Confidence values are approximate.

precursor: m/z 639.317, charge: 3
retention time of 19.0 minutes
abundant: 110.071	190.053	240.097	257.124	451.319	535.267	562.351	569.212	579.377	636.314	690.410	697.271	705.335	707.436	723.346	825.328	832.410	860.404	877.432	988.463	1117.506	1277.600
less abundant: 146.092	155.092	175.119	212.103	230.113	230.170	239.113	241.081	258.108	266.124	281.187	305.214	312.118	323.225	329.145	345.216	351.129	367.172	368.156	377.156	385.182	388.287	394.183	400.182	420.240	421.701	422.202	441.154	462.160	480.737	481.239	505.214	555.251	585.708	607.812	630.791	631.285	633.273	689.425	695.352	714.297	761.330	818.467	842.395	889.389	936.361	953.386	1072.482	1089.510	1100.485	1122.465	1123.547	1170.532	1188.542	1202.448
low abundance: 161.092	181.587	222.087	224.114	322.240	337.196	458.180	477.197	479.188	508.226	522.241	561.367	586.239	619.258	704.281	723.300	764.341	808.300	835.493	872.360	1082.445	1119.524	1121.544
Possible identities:
1. [Acetyl]-M[Oxidation]NHQQQQQQQQK[TMTpro] (prob. 99%)
Formula: C71[13C]7H127N25[15N]2O27S
Theoretical neutral mass: 1914.9291 Da
Bonds covered: 10 of 11
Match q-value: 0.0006
Organism: Mus musculus
Precursor neutral mass: 1914.929 Da
Stretches of unproven order: N2-H3
Annotated peaks: 110.07 imm(H) | 190.05 b1 | 240.10 b2-CH4SO | 305.21 whole tag | 377.16 b3-CH4SO | 385.18 internal QQQ | 394.18 internal HQQ | 441.15 b3 | 451.32 y1 | 477.20 b7²⁺ | 505.21 b4-CH4SO | 508.23 internal NHQQ | 522.24 internal HQQQ | 561.37 y2-H2O | 562.35 y2-NH3 | 569.21 b4 | 579.38 y2 | 633.27 b5-CH4SO | 689.43 y3-H2O | 690.41 y3-NH3 | 697.27 b5 | 707.44 y3 | 761.33 b6-CH4SO | 808.30 b6-NH3 | 818.47 y4-NH3 | 825.33 b6 | 835.49 y4 | 889.39 b7-CH4SO | 936.36 b7-NH3 | 953.39 b7

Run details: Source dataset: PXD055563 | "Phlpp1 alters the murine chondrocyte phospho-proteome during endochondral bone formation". Organism of origin: Mus musculus. Cell lysis in SDS/TEAB, S-trap trypsin digestion, TMTpro labelling, basic pH fractionation into 12 concatenated fractions; part analysed as total proteome, rest Fe-NTA phosphopeptide enriched; nanoLC C18 120 min gradient, Orbitrap Eclipse DDA. Sample conditions: material: chondrocytes; extract: total protein (unenriched); fraction: 10. Protease: trypsin.